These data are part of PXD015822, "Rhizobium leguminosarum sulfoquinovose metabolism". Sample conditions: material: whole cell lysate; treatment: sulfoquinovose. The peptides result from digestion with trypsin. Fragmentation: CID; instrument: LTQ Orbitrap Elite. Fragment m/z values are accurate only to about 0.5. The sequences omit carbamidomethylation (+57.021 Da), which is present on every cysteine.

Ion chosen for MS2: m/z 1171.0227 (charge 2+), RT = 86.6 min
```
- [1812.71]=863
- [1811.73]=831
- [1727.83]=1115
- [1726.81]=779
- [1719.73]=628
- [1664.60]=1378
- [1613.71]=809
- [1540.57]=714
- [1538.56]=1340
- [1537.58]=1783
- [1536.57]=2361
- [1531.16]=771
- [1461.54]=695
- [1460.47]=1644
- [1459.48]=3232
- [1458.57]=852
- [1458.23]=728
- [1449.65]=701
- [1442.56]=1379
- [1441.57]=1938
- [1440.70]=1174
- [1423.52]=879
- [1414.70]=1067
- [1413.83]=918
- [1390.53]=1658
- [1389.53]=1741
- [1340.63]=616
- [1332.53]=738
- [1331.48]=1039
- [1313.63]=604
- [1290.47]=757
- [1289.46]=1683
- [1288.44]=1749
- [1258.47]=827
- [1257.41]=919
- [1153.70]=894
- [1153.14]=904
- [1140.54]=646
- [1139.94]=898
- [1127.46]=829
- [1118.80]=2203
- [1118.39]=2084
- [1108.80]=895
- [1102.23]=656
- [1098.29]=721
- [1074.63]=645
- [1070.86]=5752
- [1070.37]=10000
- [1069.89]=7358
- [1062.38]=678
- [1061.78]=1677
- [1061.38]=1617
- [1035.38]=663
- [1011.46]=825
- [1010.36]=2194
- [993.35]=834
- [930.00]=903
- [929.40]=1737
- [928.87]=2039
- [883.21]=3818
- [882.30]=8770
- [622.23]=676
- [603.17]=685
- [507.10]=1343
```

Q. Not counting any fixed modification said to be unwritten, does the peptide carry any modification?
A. No modifications to list.

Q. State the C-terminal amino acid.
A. R, arginine.

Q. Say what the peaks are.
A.
y4: 507.10
y5 +D: 622.23
y7 +PY: 882.30
y8 +Q: 1010.36
y10 +DY: 1288.44
y11 +T: 1389.53
y12 +F: 1536.57
y13 +Q: 1664.60
y14 +F: 1811.73
y17^2+ +PTE: 1070.37
b11: 1331.48
b12 +Q: 1459.48
b14 +PY: 1719.73
y8-NH3: 993.35
b9-H2O: 1035.38
b11-H2O: 1313.63
b12-H2O: 1441.57
a10: 1140.54
y7 M+1: 883.21
y8 M+1: 1011.46
y10 M+1: 1289.46
b11 M+1: 1332.53
y11 M+1: 1390.53
b12-H2O M+1: 1442.56
b12 M+1: 1460.47
y12 M+1: 1537.58
y14 M+1: 1812.71

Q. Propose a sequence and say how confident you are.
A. TTPTEFQFTDYQPYDFANR
How sure: high

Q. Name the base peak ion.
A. Assignment for m/z 1070.37: y17^2+, i.e. the last 17 residues (PTEFQFTDYQPYDFANR), charge 2+.

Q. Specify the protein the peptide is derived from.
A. Glycine dehydrogenase (decarboxylating) (gcvP, B5ZQP8, Rhizobium leguminosarum), residues 2 to 20 (not unique: other genes encoding it, 1).